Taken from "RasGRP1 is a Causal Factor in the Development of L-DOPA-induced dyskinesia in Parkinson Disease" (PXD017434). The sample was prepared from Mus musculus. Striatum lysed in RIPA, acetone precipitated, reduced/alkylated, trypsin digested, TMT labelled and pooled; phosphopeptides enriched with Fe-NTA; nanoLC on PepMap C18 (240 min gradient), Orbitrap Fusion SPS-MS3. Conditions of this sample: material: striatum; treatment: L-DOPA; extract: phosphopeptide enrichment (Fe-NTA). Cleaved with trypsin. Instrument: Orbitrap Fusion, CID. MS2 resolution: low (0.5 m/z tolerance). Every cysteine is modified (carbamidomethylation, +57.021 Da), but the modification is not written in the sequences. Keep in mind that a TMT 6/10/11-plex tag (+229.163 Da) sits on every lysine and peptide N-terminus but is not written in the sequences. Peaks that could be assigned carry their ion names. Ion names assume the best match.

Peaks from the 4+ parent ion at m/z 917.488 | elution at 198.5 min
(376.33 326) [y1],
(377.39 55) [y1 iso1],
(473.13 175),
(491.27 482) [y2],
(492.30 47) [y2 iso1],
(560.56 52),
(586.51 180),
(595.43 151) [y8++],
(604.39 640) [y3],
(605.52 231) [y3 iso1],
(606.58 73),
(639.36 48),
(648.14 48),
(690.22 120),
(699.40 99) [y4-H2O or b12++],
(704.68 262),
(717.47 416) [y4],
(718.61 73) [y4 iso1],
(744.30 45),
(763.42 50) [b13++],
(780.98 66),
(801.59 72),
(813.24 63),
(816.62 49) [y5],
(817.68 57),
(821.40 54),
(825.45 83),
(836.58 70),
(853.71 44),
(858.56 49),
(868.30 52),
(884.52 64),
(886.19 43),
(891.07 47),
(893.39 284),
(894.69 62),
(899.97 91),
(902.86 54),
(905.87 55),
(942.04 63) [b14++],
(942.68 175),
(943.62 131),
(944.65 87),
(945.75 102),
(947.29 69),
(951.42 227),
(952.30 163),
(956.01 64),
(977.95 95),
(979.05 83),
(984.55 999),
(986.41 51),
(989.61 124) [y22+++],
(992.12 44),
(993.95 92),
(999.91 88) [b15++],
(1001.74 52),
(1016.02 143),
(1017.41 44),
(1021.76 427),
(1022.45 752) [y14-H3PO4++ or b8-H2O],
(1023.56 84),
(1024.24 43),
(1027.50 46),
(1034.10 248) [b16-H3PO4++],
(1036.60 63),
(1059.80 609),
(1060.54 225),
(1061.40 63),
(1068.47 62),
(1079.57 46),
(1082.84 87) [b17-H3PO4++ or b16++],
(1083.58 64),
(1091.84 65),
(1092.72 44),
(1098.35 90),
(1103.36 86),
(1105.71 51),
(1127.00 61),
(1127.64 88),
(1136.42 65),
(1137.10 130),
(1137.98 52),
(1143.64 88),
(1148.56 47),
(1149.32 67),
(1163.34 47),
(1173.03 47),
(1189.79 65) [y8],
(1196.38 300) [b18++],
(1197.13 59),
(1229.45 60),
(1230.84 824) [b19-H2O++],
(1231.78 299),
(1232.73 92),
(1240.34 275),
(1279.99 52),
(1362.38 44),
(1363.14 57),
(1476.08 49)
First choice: SLSPSELPVASVEKDS[Phospho]PESPFEVIIDK
How sure: 0.80
Alternatives: SLSPSELPVASVEKDSPES[Phospho]PFEVIIDK, 0.05; SLS[Phospho]PSELPVASVEKDSPESPFEVIIDK, 0.05
These differ only in where the modification sits.
Protein: Reticulon-3 (Rtn3, Q9ES97) | Residues: 215-241